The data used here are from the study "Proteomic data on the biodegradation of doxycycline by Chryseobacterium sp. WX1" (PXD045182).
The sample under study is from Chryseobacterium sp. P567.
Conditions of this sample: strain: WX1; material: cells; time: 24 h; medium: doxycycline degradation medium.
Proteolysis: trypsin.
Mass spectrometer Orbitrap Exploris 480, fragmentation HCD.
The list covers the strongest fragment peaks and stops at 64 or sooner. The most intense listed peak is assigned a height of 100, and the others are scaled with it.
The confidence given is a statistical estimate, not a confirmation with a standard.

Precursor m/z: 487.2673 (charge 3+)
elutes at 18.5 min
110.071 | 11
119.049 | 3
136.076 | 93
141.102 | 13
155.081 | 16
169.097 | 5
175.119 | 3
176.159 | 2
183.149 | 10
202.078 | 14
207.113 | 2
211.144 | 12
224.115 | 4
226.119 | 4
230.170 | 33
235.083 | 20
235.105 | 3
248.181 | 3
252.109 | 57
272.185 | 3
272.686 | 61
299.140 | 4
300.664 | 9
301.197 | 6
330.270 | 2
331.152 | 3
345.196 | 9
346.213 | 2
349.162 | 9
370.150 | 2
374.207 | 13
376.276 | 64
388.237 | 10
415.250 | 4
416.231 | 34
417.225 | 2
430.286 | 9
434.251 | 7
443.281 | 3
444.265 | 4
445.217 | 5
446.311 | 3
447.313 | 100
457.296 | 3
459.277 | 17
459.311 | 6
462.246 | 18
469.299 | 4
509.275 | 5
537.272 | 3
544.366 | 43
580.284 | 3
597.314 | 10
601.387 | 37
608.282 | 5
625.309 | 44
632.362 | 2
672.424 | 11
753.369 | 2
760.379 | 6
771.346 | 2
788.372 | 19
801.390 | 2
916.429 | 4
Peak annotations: 376.276 y1, 447.313 y2, 544.366 y3, 272.686 y3^2, 601.387 y4, 301.197 y4^2, 672.424 y5, 252.109 b2, 349.162 b3, 462.246 b4, 625.309 b5, 788.372 b6, 916.429 b8, 430.286 y2-17, 235.083 b2-17, 331.152 b3-18, 445.217 b4-17, 608.282 b5-17, 771.346 b6-17, 224.115 a2, 434.251 a4, 597.314 a5, 760.379 a6, 141.102 int PA-28, 155.081 int GP, 169.097 int PA, 183.149 int PI-28, 211.144 int PI, 226.119 int AGP, 374.207 int PIY, 537.272 int PIYY, 110.071 imm H, 136.076 imm Y, 230.170 whole tag
Peptide call: NHPIYYAGPAK[+229.1629] 99%
Formula: C66[13C]4H103N16[15N]O17; Theoretical neutral mass: 1458.7822 Da; Cleavages seen: 9 of 10; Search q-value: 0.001; Observed mass: 1458.780 Da